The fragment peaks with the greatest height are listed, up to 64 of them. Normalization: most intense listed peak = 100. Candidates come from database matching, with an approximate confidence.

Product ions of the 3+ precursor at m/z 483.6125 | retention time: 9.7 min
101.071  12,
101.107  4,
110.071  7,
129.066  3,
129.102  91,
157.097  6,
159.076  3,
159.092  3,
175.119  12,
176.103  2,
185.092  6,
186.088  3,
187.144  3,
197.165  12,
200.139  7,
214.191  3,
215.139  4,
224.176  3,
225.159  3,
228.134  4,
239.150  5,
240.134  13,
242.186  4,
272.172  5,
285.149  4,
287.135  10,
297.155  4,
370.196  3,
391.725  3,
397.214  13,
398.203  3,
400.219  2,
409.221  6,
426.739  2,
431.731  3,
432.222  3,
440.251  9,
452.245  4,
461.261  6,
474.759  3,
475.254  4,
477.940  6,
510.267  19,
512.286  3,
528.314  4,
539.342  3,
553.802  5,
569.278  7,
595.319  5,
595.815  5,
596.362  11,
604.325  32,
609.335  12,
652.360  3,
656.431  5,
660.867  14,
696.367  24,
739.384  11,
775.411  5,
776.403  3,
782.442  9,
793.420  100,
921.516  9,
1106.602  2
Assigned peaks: {"175.119": "y(1)", "409.221": "y(3)", "510.267": "y(4)", "609.335": "y(5)", "696.367": "y(6)", "793.420": "y(7)", "397.214": "y(7)++", "921.516": "y(8)", "461.261": "y(8)++", "1106.602": "y(10)", "553.802": "y(10)++", "604.325": "y(11)++", "660.867": "y(12)++", "242.186": "b(2)", "528.314": "b(5)", "775.411": "y(7)-H2O", "595.319": "y(11)-H2O++", "595.815": "y(11)-NH3++", "652.360": "y(12)-NH3++", "224.176": "b(2)-H2O", "225.159": "b(2)-NH3", "101.107": "a(1)", "214.191": "a(2)", "477.940": "prec-NH3+++", "157.097": "int. PS-CO", "159.076": "int. TG", "185.092": "int. PS", "186.088": "int. GQ", "187.144": "int. IT-CO", "215.139": "int. IT", "287.135": "int. TGQ", "400.219": "int. ITGQ", "101.071": "imm(Q)"}
Interpretation: KITGQKPSVTYAR (99%)
Theoretical neutral mass: 1447.8147 Da
Precursor error: +0.7 ppm
Share of listed intensity explained: 58%
Cleavages seen: 10 of 12
Protein match: Large ribosomal subunit protein uL5 (rplE, B2UQM3)
Residues: 61-73
Precursor neutral mass: 1447.816 Da
Residues whose order the peaks leave open: G4-Q5, Y11-A12

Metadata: The analysed material came from Akkermansia muciniphila ATCC BAA-835. Recorded for this sample: strain: MucT (ATCC BAA-835); material: cells; medium: basal medium; treatment: vehicle control; time: 21 h. The proteins were cleaved with trypsin. MS/MS on Orbitrap Exploris 480, fragmentation by HCD.